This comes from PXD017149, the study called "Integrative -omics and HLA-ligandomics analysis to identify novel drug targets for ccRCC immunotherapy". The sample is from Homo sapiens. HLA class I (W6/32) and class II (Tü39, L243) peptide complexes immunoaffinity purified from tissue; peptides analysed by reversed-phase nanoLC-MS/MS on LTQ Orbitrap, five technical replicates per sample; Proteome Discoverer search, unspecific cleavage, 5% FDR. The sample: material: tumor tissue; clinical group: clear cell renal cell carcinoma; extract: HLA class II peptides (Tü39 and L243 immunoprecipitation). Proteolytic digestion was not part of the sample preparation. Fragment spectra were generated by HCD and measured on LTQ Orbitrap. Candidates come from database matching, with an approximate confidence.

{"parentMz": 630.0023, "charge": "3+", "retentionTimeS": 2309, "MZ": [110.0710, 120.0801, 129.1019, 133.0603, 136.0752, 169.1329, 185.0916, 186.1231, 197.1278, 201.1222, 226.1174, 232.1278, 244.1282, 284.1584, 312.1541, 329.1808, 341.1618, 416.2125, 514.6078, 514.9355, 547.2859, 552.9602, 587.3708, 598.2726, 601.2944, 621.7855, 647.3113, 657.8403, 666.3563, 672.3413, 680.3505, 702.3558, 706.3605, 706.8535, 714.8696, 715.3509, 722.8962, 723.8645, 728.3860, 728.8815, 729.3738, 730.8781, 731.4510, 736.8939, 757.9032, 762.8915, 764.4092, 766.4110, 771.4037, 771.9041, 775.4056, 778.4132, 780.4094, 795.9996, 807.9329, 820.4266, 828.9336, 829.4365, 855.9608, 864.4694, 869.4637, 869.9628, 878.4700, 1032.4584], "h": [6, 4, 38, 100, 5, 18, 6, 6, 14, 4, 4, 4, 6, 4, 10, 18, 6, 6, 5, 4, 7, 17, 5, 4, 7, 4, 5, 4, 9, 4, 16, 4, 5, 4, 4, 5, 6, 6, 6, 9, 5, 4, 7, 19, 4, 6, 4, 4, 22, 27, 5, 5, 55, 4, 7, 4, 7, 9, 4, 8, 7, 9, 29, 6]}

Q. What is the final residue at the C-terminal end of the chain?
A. Asparagine (N).

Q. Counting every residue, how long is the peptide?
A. A total of 16 residues.

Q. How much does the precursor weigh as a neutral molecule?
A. 1886.985 Da. Working: subtract the proton mass 1.00728 from the m/z, then multiply by 3.

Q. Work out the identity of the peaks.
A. y1 +N (133.06); y2 +V (232.13); y3 +P (329.18); y4 +S (416.21); b2 +KD (244.13); b5 +QQF (647.31); b6 +K (775.41); b11^2 (680.35); b12^2 +L (736.89); b13^2 +S (780.41); b14^2 +P (828.93); b15^2 +V (878.47); y3-NH3 (312.15); b2-H2O (226.12); b12-NH3^2 (728.39); b13-H2O^2 (771.40); b14-NH3^2 (820.43); b15-H2O^2 (869.46); b15-NH3^2 (869.96); PV-CO internal (169.13); SP internal (185.09); PV internal (197.13); LS internal (201.12); SPV internal (284.16); imm F (120.08); b12-NH3^2+i (728.88); b13-H2O^2+i (771.90); b14^2+i (829.44)

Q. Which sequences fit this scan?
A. KDQQFKKDQNVLSPVN
Probability: 99%
Other contenders: nothing close

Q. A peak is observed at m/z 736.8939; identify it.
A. m/z: 736.8939 | Ion: b12^2 | Description: the first 12 residues (KDQQFKKDQNVL), charge 2+

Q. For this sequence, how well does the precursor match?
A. We calculate m/z 630.0023, so the error is 0.0 ppm.

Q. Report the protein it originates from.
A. SLIT-ROBO Rho GTPase-activating protein 2 (SRGAP2, O75044), residues 82 to 97 (other genes whose proteins hold it: 2).

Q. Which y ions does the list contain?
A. y1, y2, y3 and y4.